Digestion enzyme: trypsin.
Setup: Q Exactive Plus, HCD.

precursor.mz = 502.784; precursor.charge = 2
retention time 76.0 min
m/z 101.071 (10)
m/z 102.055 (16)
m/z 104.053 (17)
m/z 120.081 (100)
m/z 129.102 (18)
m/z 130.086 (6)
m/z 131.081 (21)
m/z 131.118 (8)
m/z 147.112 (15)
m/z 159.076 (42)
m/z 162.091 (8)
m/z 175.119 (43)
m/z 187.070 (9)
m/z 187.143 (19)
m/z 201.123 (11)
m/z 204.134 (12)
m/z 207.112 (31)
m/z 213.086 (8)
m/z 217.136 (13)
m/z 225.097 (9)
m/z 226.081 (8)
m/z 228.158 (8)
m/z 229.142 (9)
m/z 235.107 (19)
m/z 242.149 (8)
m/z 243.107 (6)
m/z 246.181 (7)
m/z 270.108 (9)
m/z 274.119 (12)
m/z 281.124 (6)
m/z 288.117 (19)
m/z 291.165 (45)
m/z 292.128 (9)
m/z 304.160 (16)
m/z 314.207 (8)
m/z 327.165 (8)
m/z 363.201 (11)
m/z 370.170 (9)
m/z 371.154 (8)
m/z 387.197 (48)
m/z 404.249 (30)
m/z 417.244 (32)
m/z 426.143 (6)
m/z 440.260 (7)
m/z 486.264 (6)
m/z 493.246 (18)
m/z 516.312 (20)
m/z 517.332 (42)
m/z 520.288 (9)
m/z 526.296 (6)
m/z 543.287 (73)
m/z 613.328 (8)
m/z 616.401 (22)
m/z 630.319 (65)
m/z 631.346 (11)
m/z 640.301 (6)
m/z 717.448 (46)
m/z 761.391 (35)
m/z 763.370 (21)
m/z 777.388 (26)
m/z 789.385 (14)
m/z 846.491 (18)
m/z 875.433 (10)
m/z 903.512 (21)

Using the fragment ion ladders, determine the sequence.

Charge 2+ and m/z 502.784 put the neutral mass of the precursor at 1003.553 Da.

y series from the C-terminal end, starting value H2O + H+ (19.018):
y1 147.112: +128.094 = K
y2 204.134: +57.022 = G
y3 291.165: +87.031 = S
y4 404.249: +113.084 = L/I
y5 517.332: +113.083 = L/I
y6 616.401: +99.069 = V
y7 717.448: +101.047 = T
y8 846.491: +129.043 = E
y9 903.512: +57.021 = G
Going from the last y ion to the whole peptide (MH+): 101.05 = T

b series | from N-terminus | start H+ (1.007):
b2 159.076: +158.069 = a gap consistent with A + S, or G + T
b3 288.117: +129.041 = E

The peptide TGETVLLSGK is the match, with a theoretical mass of 1003.555 Da. The ladders do not distinguish L from I.

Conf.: 99%
Peak annotations:
m/z 147.112: y1
m/z 204.134: y2
m/z 291.165: y3
m/z 404.249: y4
m/z 517.332: y5
m/z 616.401: y6
m/z 717.448: y7
m/z 846.491: y8
m/z 903.512: y9
m/z 159.076: b2
m/z 288.117: b3
m/z 129.102: y1-H2O
m/z 130.086: y1-NH3
m/z 270.108: b3-H2O
m/z 371.154: b4-H2O
m/z 131.081: a2
m/z 314.207: int. TVL
m/z 102.055: immonium E